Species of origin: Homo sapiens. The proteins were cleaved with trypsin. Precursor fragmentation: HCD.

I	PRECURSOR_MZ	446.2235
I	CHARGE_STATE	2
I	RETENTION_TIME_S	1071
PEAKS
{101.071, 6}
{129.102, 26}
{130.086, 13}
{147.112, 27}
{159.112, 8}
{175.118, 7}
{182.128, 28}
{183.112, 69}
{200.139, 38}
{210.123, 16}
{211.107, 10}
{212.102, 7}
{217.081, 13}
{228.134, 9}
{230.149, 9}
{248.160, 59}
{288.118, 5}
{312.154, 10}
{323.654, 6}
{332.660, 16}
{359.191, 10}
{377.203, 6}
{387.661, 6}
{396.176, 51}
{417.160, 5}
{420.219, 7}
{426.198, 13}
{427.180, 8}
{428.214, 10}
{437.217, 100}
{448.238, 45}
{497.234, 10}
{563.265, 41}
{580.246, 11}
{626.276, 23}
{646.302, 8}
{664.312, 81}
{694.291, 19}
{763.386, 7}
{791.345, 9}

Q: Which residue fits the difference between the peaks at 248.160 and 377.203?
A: Peak-to-peak difference 129.043; matches glutamate (E), residue mass 129.043.

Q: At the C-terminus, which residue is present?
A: Lysine, written K.

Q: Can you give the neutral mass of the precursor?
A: Subtract 1.00728 from the m/z and multiply the result by 2: 890.432 Da.

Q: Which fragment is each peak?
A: 147.112 y1 | 248.160 y2 | 377.203 y3 | 448.238 y4 | 563.265 y5 | 664.312 y6 | 332.660 y6++ | 763.386 y7 | 228.134 b2 | 129.102 y1-H2O | 130.086 y1-NH3 | 230.149 y2-H2O | 359.191 y3-H2O | 646.302 y6-H2O | 323.654 y6-H2O++ | 210.123 b2-H2O | 211.107 b2-NH3 | 312.154 b3-NH3 | 426.198 b4-H2O | 427.180 b4-NH3 | 497.234 b5-H2O | 626.276 b6-H2O | 101.071 a1 | 200.139 a2 | 437.217 parent-H2O++ | 217.081 TD internal | 288.118 TDA internal | 417.160 TDAE internal

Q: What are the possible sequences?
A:
1. QVTDAETK (confident)

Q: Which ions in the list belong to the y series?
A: y1, y2, y3, y4, y5, y6 and y7.